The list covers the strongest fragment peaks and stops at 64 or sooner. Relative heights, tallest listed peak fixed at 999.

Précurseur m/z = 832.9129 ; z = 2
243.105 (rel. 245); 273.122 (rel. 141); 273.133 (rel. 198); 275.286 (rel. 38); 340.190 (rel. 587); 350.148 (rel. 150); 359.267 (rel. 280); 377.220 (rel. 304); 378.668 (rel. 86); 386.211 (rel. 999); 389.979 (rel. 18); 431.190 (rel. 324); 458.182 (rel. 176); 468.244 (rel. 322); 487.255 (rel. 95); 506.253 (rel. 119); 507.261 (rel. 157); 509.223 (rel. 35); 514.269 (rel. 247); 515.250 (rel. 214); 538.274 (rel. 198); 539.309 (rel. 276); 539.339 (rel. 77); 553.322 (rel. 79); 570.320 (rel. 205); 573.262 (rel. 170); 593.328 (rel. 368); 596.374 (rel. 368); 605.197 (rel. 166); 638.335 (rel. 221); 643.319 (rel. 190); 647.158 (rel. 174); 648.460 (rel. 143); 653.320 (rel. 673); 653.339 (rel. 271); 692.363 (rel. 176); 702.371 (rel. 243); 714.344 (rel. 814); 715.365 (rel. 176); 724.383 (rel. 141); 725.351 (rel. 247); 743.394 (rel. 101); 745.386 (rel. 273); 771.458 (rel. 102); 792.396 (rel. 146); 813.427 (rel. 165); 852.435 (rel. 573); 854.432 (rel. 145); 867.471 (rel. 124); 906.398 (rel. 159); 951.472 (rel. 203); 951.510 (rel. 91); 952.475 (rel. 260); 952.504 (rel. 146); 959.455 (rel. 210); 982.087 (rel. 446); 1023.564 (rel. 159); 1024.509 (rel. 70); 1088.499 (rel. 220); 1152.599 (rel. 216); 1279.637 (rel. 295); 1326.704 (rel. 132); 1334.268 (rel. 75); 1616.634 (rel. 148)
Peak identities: 377.220 is y3+ +TTR; 506.253 is y4+ +E; 653.320 is y5+ +F; 852.435 is y7+ +QA; 951.472 is y8+ +V; 1279.637 is y11+ +EQA; 745.386 is y13++ +PL; 273.122 is b2+ +[Formyl]-FP; 386.211 is b3+ +L; 515.250 is b4+ +E; 643.319 is b5+ +Q; 714.344 is b6+ +A; 813.427 is b7+ +V; 487.255 is a4+; 468.244 is internal PLEQ
Candidate: [Formyl]-FPLEQAVQAFETTR (probable)
Precursor mass error: -5.6 ppm
Bonds covered: 10 of 13
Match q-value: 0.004
Observed mass: 1663.811 Da
Order not fixed by the main ion series: Q8-A9, T12-R14

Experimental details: Cleaved with trypsin. Which instrument? timsTOF Pro.